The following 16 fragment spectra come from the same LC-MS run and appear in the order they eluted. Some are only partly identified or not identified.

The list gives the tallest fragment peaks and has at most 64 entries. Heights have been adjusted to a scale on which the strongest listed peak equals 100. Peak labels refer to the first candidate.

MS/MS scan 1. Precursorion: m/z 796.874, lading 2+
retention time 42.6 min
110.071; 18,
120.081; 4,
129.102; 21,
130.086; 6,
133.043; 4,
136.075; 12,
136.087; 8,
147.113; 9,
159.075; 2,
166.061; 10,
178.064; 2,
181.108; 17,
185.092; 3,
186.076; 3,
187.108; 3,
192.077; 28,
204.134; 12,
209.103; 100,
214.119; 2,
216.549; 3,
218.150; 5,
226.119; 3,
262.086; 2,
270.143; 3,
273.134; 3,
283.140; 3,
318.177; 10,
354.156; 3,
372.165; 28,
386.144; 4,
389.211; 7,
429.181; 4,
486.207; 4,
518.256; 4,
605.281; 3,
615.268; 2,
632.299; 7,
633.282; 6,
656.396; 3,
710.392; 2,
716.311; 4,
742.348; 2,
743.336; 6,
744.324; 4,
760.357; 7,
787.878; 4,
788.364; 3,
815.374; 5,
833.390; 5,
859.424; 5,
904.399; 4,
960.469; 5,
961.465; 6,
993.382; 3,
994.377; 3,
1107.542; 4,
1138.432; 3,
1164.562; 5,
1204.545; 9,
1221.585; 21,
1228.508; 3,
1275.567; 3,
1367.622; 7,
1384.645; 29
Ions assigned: no assignments
Best match: unidentified
Neutral mass: 1591.733 Da

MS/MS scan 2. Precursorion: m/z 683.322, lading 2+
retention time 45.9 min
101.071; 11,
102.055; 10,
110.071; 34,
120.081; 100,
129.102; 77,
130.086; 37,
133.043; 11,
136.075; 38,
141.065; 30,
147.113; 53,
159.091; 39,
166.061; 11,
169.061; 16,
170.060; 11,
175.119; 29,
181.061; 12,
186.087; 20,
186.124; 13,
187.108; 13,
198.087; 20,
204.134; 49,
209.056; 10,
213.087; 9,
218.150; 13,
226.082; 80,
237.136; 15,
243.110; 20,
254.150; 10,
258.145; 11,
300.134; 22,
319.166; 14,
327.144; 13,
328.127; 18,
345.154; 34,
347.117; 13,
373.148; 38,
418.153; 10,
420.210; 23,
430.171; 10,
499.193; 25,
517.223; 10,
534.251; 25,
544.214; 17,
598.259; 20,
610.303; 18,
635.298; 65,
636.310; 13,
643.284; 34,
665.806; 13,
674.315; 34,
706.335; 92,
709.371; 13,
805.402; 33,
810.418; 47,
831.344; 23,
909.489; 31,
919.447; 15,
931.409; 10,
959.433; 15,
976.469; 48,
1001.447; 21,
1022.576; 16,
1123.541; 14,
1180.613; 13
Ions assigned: no assignments
Best match: not identified
Neutral mass: 1364.629 Da

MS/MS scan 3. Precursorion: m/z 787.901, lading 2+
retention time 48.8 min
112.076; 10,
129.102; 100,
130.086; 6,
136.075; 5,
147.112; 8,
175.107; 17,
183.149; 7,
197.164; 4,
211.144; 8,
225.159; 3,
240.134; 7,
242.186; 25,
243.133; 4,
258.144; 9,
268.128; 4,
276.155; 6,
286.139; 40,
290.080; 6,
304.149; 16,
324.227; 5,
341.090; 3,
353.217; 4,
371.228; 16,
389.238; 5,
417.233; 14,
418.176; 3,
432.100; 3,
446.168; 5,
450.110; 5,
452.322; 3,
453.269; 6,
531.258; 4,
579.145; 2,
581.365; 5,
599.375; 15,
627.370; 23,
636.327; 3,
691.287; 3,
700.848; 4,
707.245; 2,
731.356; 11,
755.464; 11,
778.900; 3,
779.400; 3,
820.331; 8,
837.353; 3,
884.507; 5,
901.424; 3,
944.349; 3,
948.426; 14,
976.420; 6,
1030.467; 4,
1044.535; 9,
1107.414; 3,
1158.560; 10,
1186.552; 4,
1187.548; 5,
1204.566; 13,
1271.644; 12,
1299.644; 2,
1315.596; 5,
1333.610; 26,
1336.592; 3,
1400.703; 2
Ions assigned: no assignments
Best match: unassigned
Neutral mass: 1573.787 Da

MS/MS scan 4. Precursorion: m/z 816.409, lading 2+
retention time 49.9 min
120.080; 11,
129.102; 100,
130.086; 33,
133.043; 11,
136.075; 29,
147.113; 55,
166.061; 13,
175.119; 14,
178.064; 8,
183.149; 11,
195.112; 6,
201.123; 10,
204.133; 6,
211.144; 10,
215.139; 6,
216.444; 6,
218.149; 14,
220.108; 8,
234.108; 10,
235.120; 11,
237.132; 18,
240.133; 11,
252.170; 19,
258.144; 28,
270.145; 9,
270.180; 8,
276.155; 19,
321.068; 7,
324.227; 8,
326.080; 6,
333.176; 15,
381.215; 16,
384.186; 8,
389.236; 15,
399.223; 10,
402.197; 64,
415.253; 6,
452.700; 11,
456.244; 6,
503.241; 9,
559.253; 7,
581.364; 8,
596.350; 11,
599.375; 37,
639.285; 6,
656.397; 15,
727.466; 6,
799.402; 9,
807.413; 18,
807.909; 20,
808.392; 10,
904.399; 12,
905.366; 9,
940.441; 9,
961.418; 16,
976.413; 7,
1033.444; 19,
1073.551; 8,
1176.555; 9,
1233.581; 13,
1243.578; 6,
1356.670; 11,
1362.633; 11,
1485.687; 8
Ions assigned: y1-H2O at 129.102, y1 at 147.113, y5 at 599.375, y1-NH3 at 130.086, b2 at 258.144, y2 at 276.155, b8 at 1033.444, y3 at 389.236, b11 at 1356.670, b2-H2O at 240.133, imm. C(cam) at 133.043, int PII at 324.227, y5-H2O at 581.364, b10 at 1243.578
Best match: KELEQMC(cam)NPIIT(fo)K [0.40]
Neutral mass: 1630.803 Da

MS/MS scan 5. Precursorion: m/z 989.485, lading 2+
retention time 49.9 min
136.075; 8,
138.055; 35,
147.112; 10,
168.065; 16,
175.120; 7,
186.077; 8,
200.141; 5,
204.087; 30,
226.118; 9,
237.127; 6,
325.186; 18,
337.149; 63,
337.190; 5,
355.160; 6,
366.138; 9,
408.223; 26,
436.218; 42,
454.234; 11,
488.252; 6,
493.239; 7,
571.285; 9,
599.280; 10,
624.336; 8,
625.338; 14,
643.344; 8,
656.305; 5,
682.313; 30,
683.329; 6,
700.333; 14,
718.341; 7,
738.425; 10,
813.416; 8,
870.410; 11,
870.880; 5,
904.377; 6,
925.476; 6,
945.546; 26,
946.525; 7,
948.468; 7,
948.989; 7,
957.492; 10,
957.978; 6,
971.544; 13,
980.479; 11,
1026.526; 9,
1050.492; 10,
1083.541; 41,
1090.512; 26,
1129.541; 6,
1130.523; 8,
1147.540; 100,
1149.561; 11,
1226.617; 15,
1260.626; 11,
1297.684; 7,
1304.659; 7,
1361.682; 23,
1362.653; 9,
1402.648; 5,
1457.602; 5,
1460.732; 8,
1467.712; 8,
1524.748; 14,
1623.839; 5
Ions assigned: y9 at 1147.540, b3-H2O at 337.149, b4-H2O at 436.218, y9-CH4SO at 1083.541, y11 at 1361.682, int PQV at 325.186, b6-H2O at 700.333, y12 at 1524.748, y10 at 1260.626, precursor-H2O++ at 980.479, b4 at 454.234, y8 at 1050.492, b5-H2O at 599.280, y1 at 147.112, int PQ at 226.118, b7-H2O at 813.416, imm. Y at 136.075, y12-CH4SO at 1460.732, y9-NH3 at 1130.523, y11-CH4SO at 1297.684, b6 at 718.341, y9-H2O at 1129.541, b3 at 355.160, int PQVY at 488.252, int PSRE(cam)E at 656.305
Best match: EPQVYTLPPSRE(cam)EM(ox)TK [0.20]; EPQVYTLPPSREE(cam)M(ox)TK [0.20]
Neutral mass: 1976.955 Da

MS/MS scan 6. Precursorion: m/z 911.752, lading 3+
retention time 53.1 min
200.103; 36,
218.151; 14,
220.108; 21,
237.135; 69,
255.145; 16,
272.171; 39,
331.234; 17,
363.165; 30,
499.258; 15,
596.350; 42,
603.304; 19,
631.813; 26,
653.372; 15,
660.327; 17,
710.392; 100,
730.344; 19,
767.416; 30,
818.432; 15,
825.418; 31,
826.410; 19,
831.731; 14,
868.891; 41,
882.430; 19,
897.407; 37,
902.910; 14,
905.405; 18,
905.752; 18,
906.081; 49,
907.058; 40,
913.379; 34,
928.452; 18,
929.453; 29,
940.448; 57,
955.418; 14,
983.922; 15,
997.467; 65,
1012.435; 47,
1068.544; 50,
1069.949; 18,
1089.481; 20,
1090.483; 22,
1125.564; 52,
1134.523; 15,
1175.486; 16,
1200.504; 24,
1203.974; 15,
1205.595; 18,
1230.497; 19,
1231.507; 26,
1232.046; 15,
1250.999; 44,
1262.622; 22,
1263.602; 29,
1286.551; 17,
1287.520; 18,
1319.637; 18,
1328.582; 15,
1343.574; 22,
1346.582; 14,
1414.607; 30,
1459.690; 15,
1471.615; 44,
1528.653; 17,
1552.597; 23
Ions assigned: no assignments
Best match: no reliable match
Neutral mass: 2732.234 Da

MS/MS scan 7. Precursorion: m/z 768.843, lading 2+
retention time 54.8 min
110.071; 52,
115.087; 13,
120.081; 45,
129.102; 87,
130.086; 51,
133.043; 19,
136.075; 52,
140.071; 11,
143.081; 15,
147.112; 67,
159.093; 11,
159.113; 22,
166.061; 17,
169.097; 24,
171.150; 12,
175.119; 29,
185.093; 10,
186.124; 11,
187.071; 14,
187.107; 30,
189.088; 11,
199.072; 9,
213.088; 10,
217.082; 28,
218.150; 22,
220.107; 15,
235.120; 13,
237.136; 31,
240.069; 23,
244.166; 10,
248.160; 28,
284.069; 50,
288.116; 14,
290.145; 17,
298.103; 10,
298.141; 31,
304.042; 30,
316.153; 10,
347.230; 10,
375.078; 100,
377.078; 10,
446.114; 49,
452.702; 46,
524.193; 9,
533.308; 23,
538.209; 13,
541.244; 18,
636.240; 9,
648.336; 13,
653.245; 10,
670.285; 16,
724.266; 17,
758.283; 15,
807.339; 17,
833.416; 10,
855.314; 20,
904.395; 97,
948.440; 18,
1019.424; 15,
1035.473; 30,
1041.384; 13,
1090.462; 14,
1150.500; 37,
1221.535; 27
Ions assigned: y1-H2O at 129.102, y1 at 147.112, y1-NH3 at 130.086, y10 at 1150.500, b3-H2O at 298.141, y9 at 1035.473, b2 at 187.107, y2 at 248.160, y11 at 1221.535, b2-H2O at 169.097, y4 at 533.308, a2 at 159.113, y8 at 948.440, int SEA at 288.116, y5 at 648.336, imm. W at 159.093, y7 at 833.416, b3 at 316.153, y3 at 347.230
Best match: VSEADSS(fo)NADWVTK [0.85]
Formula: C64H97N17O27; Neutral mass: 1535.671 Da; Order not shown by the fragments: V1-S2, N8-A9

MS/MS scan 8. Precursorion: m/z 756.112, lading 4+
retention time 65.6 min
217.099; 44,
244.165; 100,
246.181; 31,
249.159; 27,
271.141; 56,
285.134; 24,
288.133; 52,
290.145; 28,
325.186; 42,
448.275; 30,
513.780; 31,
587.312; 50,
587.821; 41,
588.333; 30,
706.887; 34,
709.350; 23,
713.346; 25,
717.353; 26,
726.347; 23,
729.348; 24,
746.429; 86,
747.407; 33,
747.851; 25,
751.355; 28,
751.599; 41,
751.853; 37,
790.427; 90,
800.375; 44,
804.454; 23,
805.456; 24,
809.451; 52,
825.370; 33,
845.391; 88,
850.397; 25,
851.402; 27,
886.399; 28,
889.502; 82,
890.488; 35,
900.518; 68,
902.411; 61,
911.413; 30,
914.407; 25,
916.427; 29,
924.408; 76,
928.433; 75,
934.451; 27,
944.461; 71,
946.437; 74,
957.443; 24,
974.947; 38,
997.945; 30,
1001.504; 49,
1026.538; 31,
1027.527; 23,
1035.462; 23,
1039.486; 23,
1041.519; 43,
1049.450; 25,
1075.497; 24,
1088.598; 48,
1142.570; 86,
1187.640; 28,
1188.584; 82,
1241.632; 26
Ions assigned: y7 at 790.427, b6 at 845.391, y8 at 889.502, y16++ at 946.437, b7 at 944.461, a2 at 288.133, y10++ at 587.312, precursor-H2O++++ at 751.599, precursor-NH3++++ at 751.853, y2 at 246.181, y9++ at 513.780, y4 at 448.275, b11-H2O++ at 729.348, y17++ at 1039.486, y18+++ at 726.347, y12++ at 709.350
Best match: WERPFEVK(cm)DTEEEDFHVDQVTTVK [0.40]
Neutral mass: 3020.419 Da

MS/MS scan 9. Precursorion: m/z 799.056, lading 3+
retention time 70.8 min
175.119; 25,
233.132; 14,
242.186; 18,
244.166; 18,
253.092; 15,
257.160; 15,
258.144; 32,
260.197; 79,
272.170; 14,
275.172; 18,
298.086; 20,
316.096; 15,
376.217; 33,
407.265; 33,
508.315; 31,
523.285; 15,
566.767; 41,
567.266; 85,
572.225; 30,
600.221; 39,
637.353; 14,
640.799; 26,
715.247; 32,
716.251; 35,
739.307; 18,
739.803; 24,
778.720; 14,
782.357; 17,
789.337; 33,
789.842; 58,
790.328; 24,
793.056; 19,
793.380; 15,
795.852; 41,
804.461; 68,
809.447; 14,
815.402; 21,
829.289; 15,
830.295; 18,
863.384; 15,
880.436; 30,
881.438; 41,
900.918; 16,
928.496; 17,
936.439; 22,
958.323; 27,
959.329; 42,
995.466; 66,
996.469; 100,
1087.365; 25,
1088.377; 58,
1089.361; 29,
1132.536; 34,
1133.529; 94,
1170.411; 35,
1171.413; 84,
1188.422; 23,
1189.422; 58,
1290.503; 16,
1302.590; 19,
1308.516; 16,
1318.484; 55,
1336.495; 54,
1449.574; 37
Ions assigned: y7 at 804.461, y3 at 376.217, y2-NH3 at 258.144, b13++ at 739.803, precursor-H2O+++ at 793.056, y2 at 275.172, y2-H2O at 257.160, precursor-NH3+++ at 793.380, y4 at 523.285
Best match: K(fo)GETFSC(cam)M(ox)VGHEALPLAFTQK [0.25]; KGETFS(fo)C(cam)M(ox)VGHEALPLAFTQK [0.05]
Neutral mass: 2394.146 Da

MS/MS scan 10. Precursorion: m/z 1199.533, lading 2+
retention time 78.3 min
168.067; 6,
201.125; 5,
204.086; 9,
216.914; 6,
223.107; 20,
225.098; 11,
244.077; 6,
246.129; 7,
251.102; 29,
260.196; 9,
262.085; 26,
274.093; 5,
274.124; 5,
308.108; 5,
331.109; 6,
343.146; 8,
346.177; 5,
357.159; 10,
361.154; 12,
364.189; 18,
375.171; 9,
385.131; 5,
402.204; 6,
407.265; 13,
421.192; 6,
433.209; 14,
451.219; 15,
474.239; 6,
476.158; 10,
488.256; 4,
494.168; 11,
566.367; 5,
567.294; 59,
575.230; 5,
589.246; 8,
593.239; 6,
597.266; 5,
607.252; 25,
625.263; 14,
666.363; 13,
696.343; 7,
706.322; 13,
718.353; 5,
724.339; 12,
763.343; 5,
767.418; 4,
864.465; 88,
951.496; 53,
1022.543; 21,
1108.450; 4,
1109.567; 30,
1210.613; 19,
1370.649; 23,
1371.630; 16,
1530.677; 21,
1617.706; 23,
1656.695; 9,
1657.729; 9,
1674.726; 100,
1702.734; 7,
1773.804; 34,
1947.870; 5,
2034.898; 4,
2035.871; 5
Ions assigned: no assignments
Best match: no peptide assigned
Neutral mass: 2397.051 Da

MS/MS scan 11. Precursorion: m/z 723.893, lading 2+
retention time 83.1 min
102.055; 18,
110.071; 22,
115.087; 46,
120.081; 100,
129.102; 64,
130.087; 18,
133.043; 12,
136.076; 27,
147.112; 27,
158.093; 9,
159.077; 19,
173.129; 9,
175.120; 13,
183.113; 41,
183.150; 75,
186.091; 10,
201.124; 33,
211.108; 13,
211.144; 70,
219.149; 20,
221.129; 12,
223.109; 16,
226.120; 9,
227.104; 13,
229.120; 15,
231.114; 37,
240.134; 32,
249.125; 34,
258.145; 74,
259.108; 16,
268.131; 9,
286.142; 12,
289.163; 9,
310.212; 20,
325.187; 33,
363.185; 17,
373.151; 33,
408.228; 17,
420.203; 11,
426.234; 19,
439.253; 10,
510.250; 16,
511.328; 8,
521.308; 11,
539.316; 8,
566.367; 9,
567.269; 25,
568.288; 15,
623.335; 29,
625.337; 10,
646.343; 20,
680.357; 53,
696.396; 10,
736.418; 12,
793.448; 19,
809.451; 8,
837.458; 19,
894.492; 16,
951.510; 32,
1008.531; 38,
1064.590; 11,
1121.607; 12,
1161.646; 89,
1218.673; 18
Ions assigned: imm. F at 120.081, y5 at 680.357, y8 at 1008.531, a2 at 201.124, int PLN at 325.187, y4 at 567.269, int VPL at 310.212, y6 at 793.448, int PLNT at 426.234, a1 at 102.055, y10 at 1218.673, y7 at 894.492, b2 at 229.120, b2-H2O at 211.108, y1 at 175.120, y9 at 1121.607, y3 at 420.203, b4 at 439.253, y1-NH3 at 158.093, int PLNTI at 539.316
Best match: EVPLNTIIFM(cam)GR [0.45]
Neutral mass: 1445.771 Da

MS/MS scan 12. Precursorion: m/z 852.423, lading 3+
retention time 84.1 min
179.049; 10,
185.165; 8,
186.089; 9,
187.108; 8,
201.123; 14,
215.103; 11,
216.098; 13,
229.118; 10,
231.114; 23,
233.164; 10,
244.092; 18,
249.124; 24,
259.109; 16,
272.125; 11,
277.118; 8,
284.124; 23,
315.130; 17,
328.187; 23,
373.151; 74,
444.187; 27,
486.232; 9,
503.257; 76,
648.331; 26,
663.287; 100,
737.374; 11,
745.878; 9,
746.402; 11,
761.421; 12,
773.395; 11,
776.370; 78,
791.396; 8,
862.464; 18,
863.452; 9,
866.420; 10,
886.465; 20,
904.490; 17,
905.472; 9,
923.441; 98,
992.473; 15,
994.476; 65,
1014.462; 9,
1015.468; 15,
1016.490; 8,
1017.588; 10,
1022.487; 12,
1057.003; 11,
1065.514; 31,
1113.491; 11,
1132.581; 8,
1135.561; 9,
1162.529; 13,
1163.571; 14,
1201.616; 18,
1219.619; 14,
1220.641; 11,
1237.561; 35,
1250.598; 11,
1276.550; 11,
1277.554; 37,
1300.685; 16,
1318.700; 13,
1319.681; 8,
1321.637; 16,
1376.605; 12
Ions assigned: y6 at 663.287, y8 at 923.441, y7 at 776.370, y5 at 503.257, y9 at 994.476, y11 at 1237.561, y10 at 1065.514, int D(cam)A at 244.092, b12-H2O at 1201.616, int D(cam)AA at 315.130, b9 at 904.490, b13-H2O at 1300.685, a2 at 201.123, int D(cam)A-CO at 216.098, b13 at 1318.700, b8-H2O at 773.395, int VD(cam) at 272.125, b2 at 229.118, y5-NH3 at 486.232, y21++ at 1135.561, b14++ at 745.878, int SV at 187.108
Best match: EVGTPHGIILDSVD(cam)AAFIC(cam)PGSSR [0.90]
Formula: C110H175N31O37S; Neutral mass: 2554.247 Da; Order not shown by the fragments: E1-V2, T4-I9, L10-V13, P20-R24

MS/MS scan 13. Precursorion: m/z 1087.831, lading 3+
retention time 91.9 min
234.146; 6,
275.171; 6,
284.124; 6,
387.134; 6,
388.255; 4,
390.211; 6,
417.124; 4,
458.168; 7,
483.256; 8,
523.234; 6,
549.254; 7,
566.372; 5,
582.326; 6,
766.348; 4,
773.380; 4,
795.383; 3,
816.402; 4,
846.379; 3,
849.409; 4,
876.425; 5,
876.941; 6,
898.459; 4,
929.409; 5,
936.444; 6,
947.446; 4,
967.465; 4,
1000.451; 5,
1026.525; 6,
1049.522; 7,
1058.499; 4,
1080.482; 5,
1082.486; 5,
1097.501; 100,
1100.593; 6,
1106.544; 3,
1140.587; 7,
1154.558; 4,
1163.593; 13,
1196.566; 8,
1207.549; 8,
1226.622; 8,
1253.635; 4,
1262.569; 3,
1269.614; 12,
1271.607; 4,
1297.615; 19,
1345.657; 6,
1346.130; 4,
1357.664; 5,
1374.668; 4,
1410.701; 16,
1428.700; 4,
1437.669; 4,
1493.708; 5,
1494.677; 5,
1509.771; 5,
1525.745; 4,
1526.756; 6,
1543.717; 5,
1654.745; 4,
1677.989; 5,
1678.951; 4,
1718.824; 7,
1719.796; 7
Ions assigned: no assignments
Best match: no reliable match
Neutral mass: 3260.471 Da

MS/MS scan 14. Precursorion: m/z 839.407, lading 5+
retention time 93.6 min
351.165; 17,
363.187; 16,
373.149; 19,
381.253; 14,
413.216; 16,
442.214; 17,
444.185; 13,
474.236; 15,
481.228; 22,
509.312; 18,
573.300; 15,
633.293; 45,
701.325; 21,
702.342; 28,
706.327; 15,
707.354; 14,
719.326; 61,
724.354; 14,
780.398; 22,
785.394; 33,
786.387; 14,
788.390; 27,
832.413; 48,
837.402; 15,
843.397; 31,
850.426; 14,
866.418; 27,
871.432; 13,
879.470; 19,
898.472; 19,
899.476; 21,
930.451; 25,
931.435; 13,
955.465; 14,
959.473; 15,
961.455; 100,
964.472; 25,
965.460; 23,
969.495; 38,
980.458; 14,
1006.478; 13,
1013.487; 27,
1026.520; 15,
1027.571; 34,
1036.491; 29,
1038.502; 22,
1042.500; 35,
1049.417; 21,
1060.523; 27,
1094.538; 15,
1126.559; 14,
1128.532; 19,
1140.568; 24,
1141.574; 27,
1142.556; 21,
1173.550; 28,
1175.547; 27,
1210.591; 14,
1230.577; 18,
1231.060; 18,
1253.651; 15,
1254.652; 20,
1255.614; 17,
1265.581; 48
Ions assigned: y11 at 1265.581, y11++ at 633.293, b9 at 969.495, y7 at 843.397, b6 at 702.342, y10 at 1128.532, y20++ at 1230.577, b4-H2O at 442.214, b5 at 573.300, y16-H2O++ at 959.473, y6 at 706.327
Best match: VC(cam)SLLEPLGLQC(cam)TFIN(deam)DFFTYHIRHGEVHC(cam)GTNVR with an M+2 precursor [0.45]; VC(cam)SLLEPLGLQC(cam)TFINDFFTYHIRHGEVHC(cam)GTNVR with an M+3 precursor [0.05]; VC(cam)SLLEPLGLQ(deam)C(cam)TFINDFFTYHIRHGEVHC(cam)GTNVR with an M+2 precursor [0.05]
Neutral mass: 4191.999 Da (M+2 peak)

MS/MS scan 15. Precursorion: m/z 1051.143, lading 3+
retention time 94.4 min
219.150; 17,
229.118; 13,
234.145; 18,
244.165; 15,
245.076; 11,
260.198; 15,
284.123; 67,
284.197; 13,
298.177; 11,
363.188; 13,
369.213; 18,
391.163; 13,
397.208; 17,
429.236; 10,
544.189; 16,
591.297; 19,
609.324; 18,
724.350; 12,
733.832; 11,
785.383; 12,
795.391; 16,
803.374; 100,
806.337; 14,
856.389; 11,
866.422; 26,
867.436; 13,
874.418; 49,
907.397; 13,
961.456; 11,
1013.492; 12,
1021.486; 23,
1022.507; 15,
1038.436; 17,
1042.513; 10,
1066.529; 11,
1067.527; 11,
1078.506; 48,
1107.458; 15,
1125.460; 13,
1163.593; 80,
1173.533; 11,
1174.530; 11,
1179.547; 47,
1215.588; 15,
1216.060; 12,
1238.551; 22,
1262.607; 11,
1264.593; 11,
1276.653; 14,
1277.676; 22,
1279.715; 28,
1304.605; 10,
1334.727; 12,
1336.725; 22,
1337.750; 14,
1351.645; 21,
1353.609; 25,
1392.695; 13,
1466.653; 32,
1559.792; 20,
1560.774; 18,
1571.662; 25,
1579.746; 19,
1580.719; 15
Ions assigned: b13 at 1466.653, b11 at 1238.551, b12 at 1351.645, b14 at 1579.746, b9 at 1038.436, y2 at 260.198, b10-H2O at 1107.458, b7 at 806.337, b8 at 907.397, b10 at 1125.460, y21++ at 1173.533
Best match: (carb)-YLGDQDATMSILDISMM(ox)TGFSPDVEDLK [0.20]; (carb)-YLGDQDATMSILDISM(ox)MTGFSPDVEDLK [0.15]
Neutral mass: 3150.407 Da

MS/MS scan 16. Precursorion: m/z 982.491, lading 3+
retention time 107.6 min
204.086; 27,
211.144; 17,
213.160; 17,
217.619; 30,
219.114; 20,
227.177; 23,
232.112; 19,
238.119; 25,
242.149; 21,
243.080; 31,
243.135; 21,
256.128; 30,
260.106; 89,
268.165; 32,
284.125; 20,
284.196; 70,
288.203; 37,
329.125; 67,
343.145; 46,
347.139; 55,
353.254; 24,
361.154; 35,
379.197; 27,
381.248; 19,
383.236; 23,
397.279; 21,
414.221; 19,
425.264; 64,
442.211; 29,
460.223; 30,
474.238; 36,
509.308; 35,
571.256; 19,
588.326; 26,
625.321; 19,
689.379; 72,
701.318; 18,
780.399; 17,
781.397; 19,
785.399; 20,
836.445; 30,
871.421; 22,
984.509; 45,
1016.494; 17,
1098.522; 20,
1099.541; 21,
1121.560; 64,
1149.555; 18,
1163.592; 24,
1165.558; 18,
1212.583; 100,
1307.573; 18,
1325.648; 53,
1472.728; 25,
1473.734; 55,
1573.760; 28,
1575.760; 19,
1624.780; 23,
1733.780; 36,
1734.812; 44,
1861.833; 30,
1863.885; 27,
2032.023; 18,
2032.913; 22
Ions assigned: y9 at 1212.583, b2 at 260.106, y5 at 689.379, int LGL at 284.196, b3-H2O at 329.125, y3 at 425.264, y18++ at 1121.560, y11 isotope at 1473.734, b3 at 347.139, y10 at 1325.648, int C(cam)SL-H2O at 343.145, y2 at 288.203, y13 at 1733.780, int C(cam)SLL at 474.238, int PLGLQ at 509.308, int C(cam)SL at 361.154, int PLG at 268.165, y14 at 1861.833, y6 at 836.445, b4 at 460.223, b4-H2O at 442.211, y12 at 1573.760, y4 at 588.326, y11 at 1472.728, int LL at 227.177, int LE at 243.135, int LQ at 242.149, y8 at 1098.522, b7-H2O at 781.397, a2 at 232.112, int PLGL at 381.248, y16++ at 1016.494, int PL at 211.144
Best match: VC(cam)SLLEPLGLQC(cam)TFINDFFTYHIR with an M+2 precursor [0.99]
Formula: C135H203N33O37S2; Neutral mass: 2944.451 Da (M+2 peak); Order not shown by the fragments: V1-C2, L5-E6, P7-L8, G9-L10, D17-F18, I23-R24

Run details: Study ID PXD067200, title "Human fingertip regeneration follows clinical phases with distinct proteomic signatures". The analysed material came from Homo sapiens. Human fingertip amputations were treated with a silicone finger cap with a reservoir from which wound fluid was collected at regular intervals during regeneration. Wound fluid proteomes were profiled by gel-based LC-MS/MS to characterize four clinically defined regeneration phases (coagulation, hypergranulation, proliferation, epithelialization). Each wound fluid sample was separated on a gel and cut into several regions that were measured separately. The sample: material: wound fluid; clinical group: fingertip amputation wound; treatment: silicone finger cap. Protein digestion was performed with trypsin. The instrument in this experiment was Q Exactive HF.